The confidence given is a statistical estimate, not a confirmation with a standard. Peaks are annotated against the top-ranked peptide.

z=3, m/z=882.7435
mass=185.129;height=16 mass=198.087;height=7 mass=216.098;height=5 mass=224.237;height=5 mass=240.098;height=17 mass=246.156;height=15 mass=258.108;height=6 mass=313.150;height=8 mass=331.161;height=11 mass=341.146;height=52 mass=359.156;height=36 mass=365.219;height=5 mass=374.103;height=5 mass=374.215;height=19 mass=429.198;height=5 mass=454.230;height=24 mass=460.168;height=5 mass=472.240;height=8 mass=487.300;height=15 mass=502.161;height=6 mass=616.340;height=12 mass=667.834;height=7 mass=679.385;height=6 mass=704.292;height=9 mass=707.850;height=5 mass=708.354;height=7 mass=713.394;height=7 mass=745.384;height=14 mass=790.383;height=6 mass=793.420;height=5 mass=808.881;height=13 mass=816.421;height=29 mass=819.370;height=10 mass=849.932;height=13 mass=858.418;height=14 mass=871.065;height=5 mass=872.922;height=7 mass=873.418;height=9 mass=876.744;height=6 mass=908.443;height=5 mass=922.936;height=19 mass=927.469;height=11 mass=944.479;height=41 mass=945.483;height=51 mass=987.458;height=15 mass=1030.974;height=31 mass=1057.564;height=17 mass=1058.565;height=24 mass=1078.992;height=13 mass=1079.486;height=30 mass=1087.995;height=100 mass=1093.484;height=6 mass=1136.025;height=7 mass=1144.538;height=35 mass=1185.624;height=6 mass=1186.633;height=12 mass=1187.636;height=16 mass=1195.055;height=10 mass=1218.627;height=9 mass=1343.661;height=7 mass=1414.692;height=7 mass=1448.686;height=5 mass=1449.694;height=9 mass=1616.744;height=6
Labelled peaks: [(198.09, "internal-NT-H2O"), (216.10, "internal-NT"), (240.10, "b2-H2O"), (258.11, "b2"), (331.16, "a3"), (341.15, "b3-H2O"), (359.16, "b3"), (365.22, "y3"), (454.23, "b4-H2O"), (460.17, "internal-NSEE"), (472.24, "b4"), (707.85, "y13(2+)"), (708.35, "y13(2+) iso1"), (793.42, "y7"), (808.88, "y15(2+)"), (858.42, "y16(2+)"), (876.74, "parent-H2O(3+)"), (908.44, "y8"), (922.94, "y17(2+)"), (987.46, "y18(2+)"), (1030.97, "y19(2+)"), (1078.99, "y20-H2O(2+)"), (1079.49, "y20-NH3(2+)"), (1088.00, "y20(2+)"), (1136.03, "y21-NH3(2+)"), (1144.54, "y21(2+)"), (1195.06, "y22(2+)"), (1343.66, "y12"), (1414.69, "y13"), (1616.74, "y15")]
Assignment: [Acetyl]-TNTINSEEVSDAGSYKDKGNEAFK
How sure: 0.99
Next best: none found
Elemental formula: C111H172N30O45; Monoisotopic mass: 2645.2093 Da; Bonds covered: 13 of 23; Protein match: SD10334p (unc-45, Q960B1); Residues: 2-25; Organism: Drosophila melanogaster; Residues the ladder does not order: T1-N2, S10-D11, G13-K16, K18-E21, A22-K24

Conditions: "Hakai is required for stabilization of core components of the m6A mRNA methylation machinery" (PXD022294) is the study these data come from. The sample originates from Drosophila melanogaster. Conditions of this sample: strain: S2R+; material: cells; genotype: control knockdown (lacZ dsRNA). Proteolysis: trypsin. MS2 spectra: HCD, acquired on Q Exactive Plus.